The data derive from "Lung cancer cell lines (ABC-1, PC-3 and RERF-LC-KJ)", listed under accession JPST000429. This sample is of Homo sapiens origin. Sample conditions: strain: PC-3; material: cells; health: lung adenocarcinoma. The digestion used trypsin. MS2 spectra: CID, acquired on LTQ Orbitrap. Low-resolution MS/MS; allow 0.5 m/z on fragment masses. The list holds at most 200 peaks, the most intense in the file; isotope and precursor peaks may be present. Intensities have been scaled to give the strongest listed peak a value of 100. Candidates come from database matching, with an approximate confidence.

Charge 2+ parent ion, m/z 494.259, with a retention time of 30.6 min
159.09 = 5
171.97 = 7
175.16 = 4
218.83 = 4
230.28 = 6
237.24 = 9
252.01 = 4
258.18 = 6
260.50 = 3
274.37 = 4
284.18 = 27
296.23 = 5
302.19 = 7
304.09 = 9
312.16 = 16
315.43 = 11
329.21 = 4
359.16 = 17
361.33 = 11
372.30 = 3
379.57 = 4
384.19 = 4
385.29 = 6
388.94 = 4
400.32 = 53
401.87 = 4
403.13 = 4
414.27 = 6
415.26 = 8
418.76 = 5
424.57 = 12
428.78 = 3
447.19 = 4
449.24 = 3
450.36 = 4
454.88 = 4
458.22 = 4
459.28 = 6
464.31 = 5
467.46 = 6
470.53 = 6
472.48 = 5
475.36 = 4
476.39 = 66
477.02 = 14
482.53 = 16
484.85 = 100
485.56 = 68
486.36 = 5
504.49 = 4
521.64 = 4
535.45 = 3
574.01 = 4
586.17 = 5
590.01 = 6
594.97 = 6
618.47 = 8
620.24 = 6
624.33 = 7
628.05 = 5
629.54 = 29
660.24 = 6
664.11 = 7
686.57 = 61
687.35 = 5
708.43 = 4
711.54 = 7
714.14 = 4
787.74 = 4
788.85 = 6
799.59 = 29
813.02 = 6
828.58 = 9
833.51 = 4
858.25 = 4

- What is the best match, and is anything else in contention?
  {"STLGPEEVR": "99%"}

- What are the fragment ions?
  175.16 = y1, 629.54 = y5, 315.43 = y5^2, 686.57 = y6, 799.59 = y7, 400.32 = y7^2, 302.19 = b3, 359.16 = b4, 284.18 = b3-H2O, 484.85 = prec-H2O^2

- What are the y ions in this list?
  y1, y5, y6 and y7.

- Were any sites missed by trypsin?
  Zero missed sites.